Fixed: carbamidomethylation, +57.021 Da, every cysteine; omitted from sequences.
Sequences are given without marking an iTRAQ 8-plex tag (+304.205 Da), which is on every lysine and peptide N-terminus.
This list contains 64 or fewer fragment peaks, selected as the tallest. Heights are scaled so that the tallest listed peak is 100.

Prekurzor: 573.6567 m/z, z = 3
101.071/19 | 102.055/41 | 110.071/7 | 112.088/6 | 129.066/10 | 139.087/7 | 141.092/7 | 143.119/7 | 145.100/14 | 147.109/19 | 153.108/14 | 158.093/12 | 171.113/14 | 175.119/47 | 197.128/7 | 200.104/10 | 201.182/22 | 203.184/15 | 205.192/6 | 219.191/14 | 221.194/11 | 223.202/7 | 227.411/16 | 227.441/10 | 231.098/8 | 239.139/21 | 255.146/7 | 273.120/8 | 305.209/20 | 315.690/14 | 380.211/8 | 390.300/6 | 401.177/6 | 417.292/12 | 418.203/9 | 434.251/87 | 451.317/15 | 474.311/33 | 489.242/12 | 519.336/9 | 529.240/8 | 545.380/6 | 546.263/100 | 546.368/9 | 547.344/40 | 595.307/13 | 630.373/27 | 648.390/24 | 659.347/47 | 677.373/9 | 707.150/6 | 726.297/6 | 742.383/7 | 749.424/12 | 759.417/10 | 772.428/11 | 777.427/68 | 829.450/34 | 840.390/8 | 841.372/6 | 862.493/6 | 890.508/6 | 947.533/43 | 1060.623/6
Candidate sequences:
  EITEIGLLGAQDR: almost certain
Elemental formula: C67[13C]7H127N20[15N]O25
Mass error: -2.0 ppm
Explained intensity: 66%
Bond coverage: 11 of 12
Order not shown by the fragments: Q11-D12
Peaks accounted for: 546.263 = y(5), 434.251 = b(1), 777.427 = b(4), 175.119 = y(1), 659.347 = y(6), 947.533 = b(6), 102.055 = immonium E, 547.344 = b(2), 829.450 = y(8), 630.373 = b(3)-H2O, 648.390 = b(3), 305.209 = whole tag, 101.071 = immonium Q, 171.113 = int(IG), 489.242 = y(4), 158.093 = y(1)-NH3, 772.428 = y(7), 759.417 = b(4)-H2O, 129.066 = int(GA), 200.104 = int(AQ), 519.336 = a(2), 418.203 = y(3), 529.240 = y(5)-NH3, 231.098 = int(TE), 273.120 = y(2)-NH3, 143.119 = int(IG-CO), 401.177 = y(3)-NH3, 890.508 = b(5), 112.088 = immonium R-NH3, 1060.623 = b(7)

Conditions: Biological source: Capra hircus. Sample details: strain: Anhui white goat; material: ovary; itraq mix: prepubertal and pubertal ovaries. Digestion protease: trypsin. The spectra were recorded on Q Exactive HF.